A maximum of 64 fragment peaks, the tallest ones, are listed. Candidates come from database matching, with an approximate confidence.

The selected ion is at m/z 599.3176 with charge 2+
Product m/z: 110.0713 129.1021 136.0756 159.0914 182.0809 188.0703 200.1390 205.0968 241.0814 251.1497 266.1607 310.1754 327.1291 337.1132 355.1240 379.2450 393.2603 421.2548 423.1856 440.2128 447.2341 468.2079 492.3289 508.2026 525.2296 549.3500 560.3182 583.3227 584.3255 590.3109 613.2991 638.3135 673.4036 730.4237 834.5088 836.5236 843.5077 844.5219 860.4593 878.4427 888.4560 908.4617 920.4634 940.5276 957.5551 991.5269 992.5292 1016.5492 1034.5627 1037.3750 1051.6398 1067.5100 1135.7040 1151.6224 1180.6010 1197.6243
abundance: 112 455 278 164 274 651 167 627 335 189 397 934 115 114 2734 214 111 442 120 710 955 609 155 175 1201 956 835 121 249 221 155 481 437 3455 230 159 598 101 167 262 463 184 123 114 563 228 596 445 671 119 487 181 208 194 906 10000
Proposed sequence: (-17.03)-QENLGLLHKY 99%
PTMs: cyclisation to pyroglutamate on the N-terminus
Chemical formula: C55H84N14O16
Explained intensity: 77%
Bond coverage: 8 of 9
Protein: Pleckstrin homology domain-containing family M member 2 (PLEKHM2, Q8IWE5)
Species: Homo sapiens
Order not shown by the fragments: Q1-E2
Assigned peaks: 110.07 [Imm-H] | 136.08 [Imm-Y] | 182.08 [y1] | 241.08 [b2] | 251.15 [int. LH] | 266.16 [int. HK] | 310.18 [y2] | 327.13 [a3] | 337.11 [b3-H2O] | 355.12 [b3] | 379.25 [int. LHK] | 421.25 [int. GLLH] | 440.21 [a4] | 447.23 [y3] | 468.21 [b4] | 492.33 [int. LLHK] | 508.20 [b5-NH3] | 525.23 [b5] | 560.32 [y4] | 590.31 [prec-H2O 2+] | 638.31 [b6] | 673.40 [y5] | 730.42 [y6] | 843.51 [y7] | 860.46 [a8] | 888.46 [b8] | 940.53 [y8-NH3] | 957.56 [y8] | 1016.55 [b9] | 1197.62 [prec]

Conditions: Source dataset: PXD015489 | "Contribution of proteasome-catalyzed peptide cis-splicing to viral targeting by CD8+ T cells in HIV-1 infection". Sample: Homo sapiens. Experimental condition: strain: C8166; material: T cell line cells; treatment: uninfected; extract: HLA class I-bound peptides (W6/32 immunoprecipitation). No digest: the peptides were measured without adding a protease. Acquisition instrument: Orbitrap Fusion Lumos.